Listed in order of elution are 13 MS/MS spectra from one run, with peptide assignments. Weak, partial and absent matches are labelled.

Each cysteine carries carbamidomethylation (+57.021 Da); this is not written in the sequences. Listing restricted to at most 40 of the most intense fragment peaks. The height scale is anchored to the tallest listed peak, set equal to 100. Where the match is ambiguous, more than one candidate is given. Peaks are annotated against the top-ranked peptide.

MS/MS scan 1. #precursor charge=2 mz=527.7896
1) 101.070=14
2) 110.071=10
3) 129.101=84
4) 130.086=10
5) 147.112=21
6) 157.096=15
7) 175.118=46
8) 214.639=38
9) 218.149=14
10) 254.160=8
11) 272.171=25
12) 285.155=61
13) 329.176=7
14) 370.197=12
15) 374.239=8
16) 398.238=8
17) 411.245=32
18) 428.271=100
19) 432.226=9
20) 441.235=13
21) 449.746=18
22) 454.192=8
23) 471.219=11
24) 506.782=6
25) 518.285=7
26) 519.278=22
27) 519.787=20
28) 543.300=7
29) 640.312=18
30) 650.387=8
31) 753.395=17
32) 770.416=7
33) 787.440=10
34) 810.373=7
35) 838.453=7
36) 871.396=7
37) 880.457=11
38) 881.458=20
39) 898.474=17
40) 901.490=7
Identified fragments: 101.070 = imm Q | 129.101 = a2 | 157.096 = b2 | 175.118 = y1 | 254.160 = PR internal | 285.155 = b3 | 329.176 = y5^2+ | 398.238 = b4 | 411.245 = y3-NH3 | 428.271 = y3 | 432.226 = b8-NH3^2+ | 441.235 = y7-NH3^2+ | 449.746 = y7^2+ | 471.219 = QIND internal | 519.278 = p-NH3^2+ | 543.300 = y4 | 640.312 = y5-NH3 | 753.395 = y6-NH3 | 770.416 = y6 | 880.457 = b8 | 881.458 = y7-NH3 | 898.474 = y7
Top candidate: GVQINDPRR
Estimated probability: 0.99
Not ruled out: none found

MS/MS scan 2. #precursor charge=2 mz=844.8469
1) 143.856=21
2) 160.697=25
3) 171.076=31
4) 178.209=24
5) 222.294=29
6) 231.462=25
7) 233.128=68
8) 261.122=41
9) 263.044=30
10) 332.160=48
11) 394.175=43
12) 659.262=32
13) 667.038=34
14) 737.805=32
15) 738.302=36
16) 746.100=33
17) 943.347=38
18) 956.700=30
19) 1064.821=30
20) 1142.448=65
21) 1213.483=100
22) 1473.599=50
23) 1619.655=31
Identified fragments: 332.160 = PYA internal | 394.175 = y3 | 943.347 = y8 | 1142.448 = y10 | 1213.483 = y11 | 1473.599 = y13
Top candidate: NTPYAAQM[Dioxidation]AAEDCSK
Estimated probability: 0.35
Not ruled out: none found

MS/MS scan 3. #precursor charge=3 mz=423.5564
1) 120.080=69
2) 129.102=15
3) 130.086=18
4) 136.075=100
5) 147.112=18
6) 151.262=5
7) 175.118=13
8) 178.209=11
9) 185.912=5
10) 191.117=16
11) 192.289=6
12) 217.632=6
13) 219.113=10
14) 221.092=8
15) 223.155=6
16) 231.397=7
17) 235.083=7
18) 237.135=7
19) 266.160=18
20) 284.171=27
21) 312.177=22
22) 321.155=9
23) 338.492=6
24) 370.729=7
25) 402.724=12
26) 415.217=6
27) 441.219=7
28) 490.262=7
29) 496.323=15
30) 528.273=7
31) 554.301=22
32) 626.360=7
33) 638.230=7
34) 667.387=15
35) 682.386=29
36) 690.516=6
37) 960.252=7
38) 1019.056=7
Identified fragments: 120.080 = imm F | 175.118 = y1 | 191.117 = a2 | 219.113 = b2 | 312.177 = y2 | 402.724 = y6^2+ | 441.219 = y3 | 554.301 = y4 | 667.387 = y5
Top candidate: FAASSHLLEHR isolated at M+1
Estimated probability: 0.99
Not ruled out: none found

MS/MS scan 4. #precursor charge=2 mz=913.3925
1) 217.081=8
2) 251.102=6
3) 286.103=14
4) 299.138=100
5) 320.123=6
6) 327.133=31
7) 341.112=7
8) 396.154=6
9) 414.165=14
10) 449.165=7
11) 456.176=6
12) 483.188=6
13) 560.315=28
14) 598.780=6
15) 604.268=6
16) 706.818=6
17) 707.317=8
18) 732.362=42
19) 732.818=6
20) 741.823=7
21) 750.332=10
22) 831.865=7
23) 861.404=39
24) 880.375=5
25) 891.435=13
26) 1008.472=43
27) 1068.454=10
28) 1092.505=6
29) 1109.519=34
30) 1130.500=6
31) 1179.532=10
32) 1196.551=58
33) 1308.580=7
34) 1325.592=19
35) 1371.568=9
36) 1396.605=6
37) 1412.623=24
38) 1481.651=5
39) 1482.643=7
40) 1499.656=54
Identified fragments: 217.081 = SE internal | 251.102 = YS internal | 299.138 = a2 | 327.133 = b2 | 396.154 = b3-H2O | 414.165 = b3 | 449.165 = FEGD internal | 483.188 = b4-H2O | 560.315 = y4 | 598.780 = y10^2+ | 706.818 = y12^2+ | 707.317 = y12^2+ 13C | 732.362 = y6 | 741.823 = y13-NH3^2+ | 750.332 = y13^2+ | 831.865 = y14^2+ | 861.404 = y7 | 1008.472 = y8 | 1109.519 = y9 | 1179.532 = y10-NH3 | 1196.551 = y10 | 1325.592 = y11 | 1412.623 = y12 | 1481.651 = y13-H2O | 1482.643 = y13-NH3 | 1499.656 = y13
Top candidate: YYSSESTFEGDNE[Methyl]RK
Estimated probability: 0.85
Not ruled out: none found

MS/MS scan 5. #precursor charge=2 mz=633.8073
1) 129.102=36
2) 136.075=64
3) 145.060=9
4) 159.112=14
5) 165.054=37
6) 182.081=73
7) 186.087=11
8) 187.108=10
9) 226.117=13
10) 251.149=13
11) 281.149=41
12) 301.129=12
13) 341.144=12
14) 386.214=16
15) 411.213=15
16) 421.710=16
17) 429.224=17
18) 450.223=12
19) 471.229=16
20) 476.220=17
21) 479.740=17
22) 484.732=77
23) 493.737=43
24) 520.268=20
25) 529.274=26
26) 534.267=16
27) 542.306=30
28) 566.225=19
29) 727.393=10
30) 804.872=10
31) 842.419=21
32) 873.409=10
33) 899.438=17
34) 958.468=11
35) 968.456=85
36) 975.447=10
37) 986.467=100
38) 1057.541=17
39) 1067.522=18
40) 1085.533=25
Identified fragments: 136.075 = imm Y | 145.060 = GS internal | 159.112 = SV-CO internal | 182.081 = y1 | 186.087 = GQ internal | 187.108 = SV internal | 251.149 = HL internal | 281.149 = y2 | 301.129 = YH internal | 411.213 = b3-H2O | 421.710 = b7^2+ | 429.224 = b3 | 450.223 = b8^2+ | 484.732 = b9-H2O^2+ | 493.737 = b9^2+ | 534.267 = b10-H2O^2+ | 542.306 = b4 | 727.393 = b6 | 842.419 = b7 | 899.438 = b8 | 958.468 = a9 | 968.456 = b9-H2O | 975.447 = y9 | 986.467 = b9 | 1057.541 = a10 | 1067.522 = b10-H2O | 1085.533 = b10
Top candidate: KYHLGQDGSVY
Estimated probability: 0.99
Not ruled out: none found

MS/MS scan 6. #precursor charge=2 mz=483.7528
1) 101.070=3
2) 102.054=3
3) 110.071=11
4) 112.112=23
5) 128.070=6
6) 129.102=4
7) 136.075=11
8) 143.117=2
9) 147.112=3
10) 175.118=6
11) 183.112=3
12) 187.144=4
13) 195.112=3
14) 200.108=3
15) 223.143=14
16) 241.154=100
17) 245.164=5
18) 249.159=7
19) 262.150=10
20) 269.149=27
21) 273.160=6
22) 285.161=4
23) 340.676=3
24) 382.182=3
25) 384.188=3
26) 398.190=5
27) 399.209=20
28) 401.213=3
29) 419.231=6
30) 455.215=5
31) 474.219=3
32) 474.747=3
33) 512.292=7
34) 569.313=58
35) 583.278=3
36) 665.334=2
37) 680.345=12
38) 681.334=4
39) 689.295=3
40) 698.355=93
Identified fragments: 102.054 = imm E | 110.071 = imm H | 128.070 = a1 | 175.118 = y1 | 241.154 = a2 | 262.150 = y2 | 269.149 = b2 | 285.161 = y5^2+ | 340.676 = y6-H2O^2+ | 382.182 = y3-NH3 | 398.190 = b3 | 399.209 = y3 | 455.215 = b4 | 474.747 = p-H2O^2+ | 512.292 = y4 | 569.313 = y5 | 680.345 = y6-H2O | 681.334 = y6-NH3 | 698.355 = y6
Top candidate: [Delta:H(2)C(2)]-ELEGIHSR
Estimated probability: 0.75
Not ruled out: none found

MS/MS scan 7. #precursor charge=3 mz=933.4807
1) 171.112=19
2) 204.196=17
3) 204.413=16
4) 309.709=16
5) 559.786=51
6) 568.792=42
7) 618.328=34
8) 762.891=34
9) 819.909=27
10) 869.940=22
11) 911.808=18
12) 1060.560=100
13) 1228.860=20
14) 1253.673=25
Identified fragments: 171.112 = VA internal | 568.792 = b11-H2O^2+ | 618.328 = b12-H2O^2+ | 762.891 = b15^2+ | 869.940 = b17^2+ | 1060.560 = y10 | 1253.673 = b12
Top candidate: NRIHSSALSTSVAEAN[Deamidated]VPTTQTNIASK
Estimated probability: 0.35
Not ruled out: NRIHSSALSTSVAEANVPTTQTNIASK isolated at M+1 0.25
Either deamidation, or the instrument picked a heavier isotope.

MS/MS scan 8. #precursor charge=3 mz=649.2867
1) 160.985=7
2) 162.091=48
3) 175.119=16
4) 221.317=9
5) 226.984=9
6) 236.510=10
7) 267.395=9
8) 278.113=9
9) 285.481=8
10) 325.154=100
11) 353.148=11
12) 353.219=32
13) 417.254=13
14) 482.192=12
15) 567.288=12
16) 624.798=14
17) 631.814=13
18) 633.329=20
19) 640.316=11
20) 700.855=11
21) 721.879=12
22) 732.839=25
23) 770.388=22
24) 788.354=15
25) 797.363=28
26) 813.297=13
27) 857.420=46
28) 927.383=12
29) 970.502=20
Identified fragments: 162.091 = a1 | 175.119 = y1 | 325.154 = a2 | 353.148 = b2 | 417.254 = y3 | 482.192 = b3 | 567.288 = y9^2+ | 624.798 = y10^2+ | 633.329 = y5 | 732.839 = y12^2+ | 770.388 = y6 | 788.354 = y13-H2O^2+ | 797.363 = y13^2+ | 813.297 = b6 | 857.420 = y7 | 970.502 = y8
Top candidate: [Delta:H(2)C(2)]-YYESEDYISHTDNKR
Estimated probability: 0.90
Not ruled out: none found

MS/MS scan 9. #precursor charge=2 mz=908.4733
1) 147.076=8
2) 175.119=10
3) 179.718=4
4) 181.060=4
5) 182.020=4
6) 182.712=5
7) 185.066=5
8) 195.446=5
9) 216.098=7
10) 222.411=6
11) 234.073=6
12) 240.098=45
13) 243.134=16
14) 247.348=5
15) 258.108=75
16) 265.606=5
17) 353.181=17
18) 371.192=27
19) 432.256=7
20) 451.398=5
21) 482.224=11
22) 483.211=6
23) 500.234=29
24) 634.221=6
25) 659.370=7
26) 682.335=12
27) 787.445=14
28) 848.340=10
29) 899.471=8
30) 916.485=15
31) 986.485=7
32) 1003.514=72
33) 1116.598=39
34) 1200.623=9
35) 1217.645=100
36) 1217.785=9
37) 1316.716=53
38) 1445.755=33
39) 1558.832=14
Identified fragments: 175.119 = y1 | 240.098 = b2-H2O | 243.134 = LE internal | 258.108 = b2 | 353.181 = b3-H2O | 371.192 = b3 | 432.256 = y3 | 482.224 = b4-H2O | 483.211 = b4-NH3 | 500.234 = b4 | 682.335 = b6-H2O | 787.445 = y6 | 899.471 = p-H2O^2+ | 916.485 = y7 | 986.485 = y8-NH3 | 1003.514 = y8 | 1116.598 = y9 | 1200.623 = y10-NH3 | 1217.645 = y10 | 1316.716 = y11 | 1445.755 = y12 | 1558.832 = y13
Top candidate: [Acetyl]-SQLEVTLSEQNIKER
Estimated probability: 0.80
Not ruled out: none found

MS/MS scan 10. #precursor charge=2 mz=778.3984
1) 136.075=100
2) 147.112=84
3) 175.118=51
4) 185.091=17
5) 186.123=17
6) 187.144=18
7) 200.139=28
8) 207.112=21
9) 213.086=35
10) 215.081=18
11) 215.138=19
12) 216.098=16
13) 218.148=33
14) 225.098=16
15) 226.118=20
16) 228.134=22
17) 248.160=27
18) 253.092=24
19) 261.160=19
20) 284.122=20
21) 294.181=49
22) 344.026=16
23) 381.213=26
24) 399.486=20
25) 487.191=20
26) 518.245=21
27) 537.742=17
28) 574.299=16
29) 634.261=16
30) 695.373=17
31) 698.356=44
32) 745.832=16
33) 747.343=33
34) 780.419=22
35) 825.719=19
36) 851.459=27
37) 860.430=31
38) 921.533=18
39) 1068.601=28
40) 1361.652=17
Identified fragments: 136.075 = imm Y | 147.112 = y1 | 200.139 = y2-H2O | 207.112 = a2 | 218.148 = y2 | 381.213 = y3 | 487.191 = b4 | 634.261 = b5 | 695.373 = y6 | 747.343 = b6 | 860.430 = b7 | 921.533 = y8 | 1068.601 = y9
Top candidate: AYDHFLLVNTYAK isolated at M+1
Estimated probability: 0.99
Not ruled out: none found

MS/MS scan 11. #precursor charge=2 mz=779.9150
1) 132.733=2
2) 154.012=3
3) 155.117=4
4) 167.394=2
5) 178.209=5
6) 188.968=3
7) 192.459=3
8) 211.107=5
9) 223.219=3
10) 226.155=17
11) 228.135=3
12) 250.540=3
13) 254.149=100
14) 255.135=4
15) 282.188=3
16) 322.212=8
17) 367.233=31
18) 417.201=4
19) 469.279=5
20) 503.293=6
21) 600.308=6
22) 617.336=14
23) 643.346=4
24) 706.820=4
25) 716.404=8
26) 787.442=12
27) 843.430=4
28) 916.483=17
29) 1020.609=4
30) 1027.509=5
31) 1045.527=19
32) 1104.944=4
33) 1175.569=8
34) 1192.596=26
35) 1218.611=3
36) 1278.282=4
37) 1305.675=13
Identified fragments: 226.155 = a2 | 228.135 = NI internal | 254.149 = b2 | 367.233 = b3 | 503.293 = y4 | 600.308 = y5-NH3 | 617.336 = y5 | 643.346 = b5 | 716.404 = y6 | 787.442 = y7 | 843.430 = b7 | 916.483 = y8 | 1027.509 = y9-H2O | 1045.527 = y9 | 1175.569 = y10-NH3 | 1192.596 = y10 | 1305.675 = y11
Top candidate: [Delta:H(2)C(2)]-INIFEEAVNNNKK
Estimated probability: 0.85
Not ruled out: none found

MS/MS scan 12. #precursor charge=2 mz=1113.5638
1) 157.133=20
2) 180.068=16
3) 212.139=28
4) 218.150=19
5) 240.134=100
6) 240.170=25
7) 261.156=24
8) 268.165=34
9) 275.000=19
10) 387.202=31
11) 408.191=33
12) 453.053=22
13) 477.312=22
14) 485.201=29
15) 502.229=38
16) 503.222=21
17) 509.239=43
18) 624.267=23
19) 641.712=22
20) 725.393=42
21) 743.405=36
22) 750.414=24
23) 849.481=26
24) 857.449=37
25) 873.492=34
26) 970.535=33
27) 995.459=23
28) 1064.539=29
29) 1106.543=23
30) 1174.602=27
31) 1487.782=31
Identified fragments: 212.139 = a2 | 240.134 = b2 | 261.156 = y2 | 387.202 = b3 | 408.191 = y3 | 485.201 = b4-NH3 | 502.229 = b4 | 509.239 = y4 | 725.393 = b6-H2O | 743.405 = b6 | 857.449 = b7 | 970.535 = b8 | 1064.539 = y10-CH4SO
Top candidate: [Delta:H(2)C(2)]-VNFDKLNLQNATGYLTM[Oxidation]NK
Estimated probability: 0.90
Not ruled out: none found

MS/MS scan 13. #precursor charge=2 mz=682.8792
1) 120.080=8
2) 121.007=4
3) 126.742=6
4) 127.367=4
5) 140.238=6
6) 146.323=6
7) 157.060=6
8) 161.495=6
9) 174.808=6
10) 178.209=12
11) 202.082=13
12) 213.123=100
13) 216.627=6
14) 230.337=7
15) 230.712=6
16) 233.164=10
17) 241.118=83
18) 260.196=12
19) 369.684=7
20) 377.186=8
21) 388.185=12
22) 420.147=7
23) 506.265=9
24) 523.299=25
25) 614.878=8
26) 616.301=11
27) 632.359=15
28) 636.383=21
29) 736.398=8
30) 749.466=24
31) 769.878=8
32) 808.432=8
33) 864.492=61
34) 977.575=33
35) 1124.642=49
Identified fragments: 120.080 = imm F | 213.123 = a2 | 241.118 = b2 | 388.185 = b3 | 523.299 = y4 | 616.301 = b5 | 636.383 = y5 | 749.466 = y6 | 864.492 = y7 | 977.575 = y8 | 1124.642 = y9
Top candidate: [Delta:H(2)C(2)]-DVFIDLLGYRK
Estimated probability: 0.85
Not ruled out: none found

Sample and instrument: This sample is of Flavobacterium johnsoniae UW101 origin. The study characterises the O-glycoproteome of the gliding Bacteroidota bacterium Flavobacterium johnsoniae, identifying glycosylation sites and the major glycan structure. Cells were fractionated into membrane (cell envelope), soluble and culture fluid fractions. Each fraction was separated by SDS-PAGE into 12 bands and analysed. The sample: strain: UW101; extract: SDS-PAGE gel bands, trypsin digest. Proteolytic enzyme: trypsin. Mass spectrometer: Orbitrap Fusion Lumos.